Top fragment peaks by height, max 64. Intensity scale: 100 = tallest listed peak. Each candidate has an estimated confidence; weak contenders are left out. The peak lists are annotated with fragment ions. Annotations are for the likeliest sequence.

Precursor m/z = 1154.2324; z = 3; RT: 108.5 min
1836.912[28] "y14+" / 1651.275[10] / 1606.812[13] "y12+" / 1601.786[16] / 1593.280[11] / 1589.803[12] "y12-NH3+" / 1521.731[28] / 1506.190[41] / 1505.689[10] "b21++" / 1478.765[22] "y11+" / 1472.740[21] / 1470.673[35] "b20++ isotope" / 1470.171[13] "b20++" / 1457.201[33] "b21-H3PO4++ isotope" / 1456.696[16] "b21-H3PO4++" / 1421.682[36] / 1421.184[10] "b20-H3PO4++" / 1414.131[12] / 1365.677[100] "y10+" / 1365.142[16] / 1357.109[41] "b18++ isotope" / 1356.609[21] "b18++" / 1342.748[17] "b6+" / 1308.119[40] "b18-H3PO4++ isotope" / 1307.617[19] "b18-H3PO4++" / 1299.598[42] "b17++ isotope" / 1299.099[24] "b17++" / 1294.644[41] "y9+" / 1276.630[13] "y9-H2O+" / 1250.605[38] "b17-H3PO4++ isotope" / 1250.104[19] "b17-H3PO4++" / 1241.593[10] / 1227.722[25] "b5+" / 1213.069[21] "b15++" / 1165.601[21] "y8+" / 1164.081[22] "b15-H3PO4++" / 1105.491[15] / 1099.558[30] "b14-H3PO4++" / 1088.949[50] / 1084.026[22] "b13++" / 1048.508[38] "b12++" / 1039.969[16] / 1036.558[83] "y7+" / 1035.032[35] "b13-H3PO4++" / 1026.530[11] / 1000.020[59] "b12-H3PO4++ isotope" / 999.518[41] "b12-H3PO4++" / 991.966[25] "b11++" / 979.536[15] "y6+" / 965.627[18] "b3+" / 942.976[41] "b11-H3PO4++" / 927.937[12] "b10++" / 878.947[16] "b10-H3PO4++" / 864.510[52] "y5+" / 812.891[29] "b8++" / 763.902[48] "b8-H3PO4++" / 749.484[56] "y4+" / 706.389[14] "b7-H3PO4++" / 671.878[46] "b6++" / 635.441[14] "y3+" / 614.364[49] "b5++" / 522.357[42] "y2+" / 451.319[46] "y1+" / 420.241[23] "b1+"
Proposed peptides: {"[+304.2071]-DIK[+304.2071]FDDS[+79.9663]DTEQIAEEGDDNLAK[+304.2071]": 0.99}
Modifications: a TMTpro tag on the N-terminus, a TMTpro tag on K3, phosphorylation on S7 and a TMTpro tag on K22
Intensity explained: 84%
Cleavages seen: 17 of 21
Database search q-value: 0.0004
Protein match: 1-phosphatidylinositol 3-phosphate 5-kinase (Pikfyve, D3Z5N5)
Residues: 480-501
Precursor neutral mass: 3459.675 Da

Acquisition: Material from Mus musculus was analysed. The study asks how the Parkinson's disease-linked LRRK2 G2019S variant, and a kinase-dead D1994A mutant, change LRRK2 substrate phosphorylation in mouse bone marrow-derived macrophages after lysosomal damage. Wild-type and mutant macrophages, untreated or treated with LLOMe, were compared by TMTpro 16-plex proteomics and phosphoproteomics with four replicates per condition. Cells lysed in urea buffer, reduced, alkylated, digested with LysC and trypsin, TMTpro 16-plex labelled and pooled. Phosphopeptides enriched by sequential metal oxide affinity chromatography (SMOAC), basic reversed-phase fractionated, analysed on an Orbitrap Eclipse with HCD MS2 or SPS MS3. Experimental condition: material: bone marrow-derived macrophages. The digest was prepared with trypsin. Fragmentation: CID; instrument: Orbitrap Eclipse.